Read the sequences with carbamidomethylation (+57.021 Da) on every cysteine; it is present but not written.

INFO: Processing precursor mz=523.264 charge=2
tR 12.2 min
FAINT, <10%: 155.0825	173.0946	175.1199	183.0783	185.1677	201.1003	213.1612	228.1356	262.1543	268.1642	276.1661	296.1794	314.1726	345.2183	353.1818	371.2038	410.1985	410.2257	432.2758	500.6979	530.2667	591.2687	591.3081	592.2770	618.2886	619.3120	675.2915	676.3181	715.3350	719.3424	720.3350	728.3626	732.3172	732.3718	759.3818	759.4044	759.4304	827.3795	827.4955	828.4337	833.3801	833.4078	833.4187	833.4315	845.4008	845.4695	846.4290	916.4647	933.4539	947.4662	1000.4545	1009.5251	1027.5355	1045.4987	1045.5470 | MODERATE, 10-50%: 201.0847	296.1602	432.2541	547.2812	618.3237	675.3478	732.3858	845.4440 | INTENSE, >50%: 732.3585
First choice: EALGGADSGLR
How sure: 99%
Competing matches: none found
Modified residues: none | Elemental formula: C42H72N14O17 | Calculated mass: 1044.5200 Da | Explained intensity: 65% | Bond coverage: 8 of 10 | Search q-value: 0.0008 | Protein's organism: Penaeus vannamei | Neutral mass: 1044.513 Da
Marked peaks: a2 (173.0946), y1 (175.1199), b2-H2O (183.0783), b2 (201.0847), int(LGG) (228.1356), b3-H2O (296.1602), b3 (314.1726), y3 (345.2183), b4-H2O (353.1818), b5-H2O (410.1985), y4 (432.2541), y5-NH3 (530.2667), y5 (547.2812), y6 (618.3237), y7 (675.3478), y8-NH3 (715.3350), y8 (732.3585), y9-NH3 (828.4337), y9 (845.4440)

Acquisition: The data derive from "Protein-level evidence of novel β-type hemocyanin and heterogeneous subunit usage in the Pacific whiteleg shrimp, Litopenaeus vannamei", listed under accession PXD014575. Organism(s): Penaeus vannamei. The sample: material: hemolymph. Protease for the digest: trypsin. Spectrometer: TripleTOF 5600.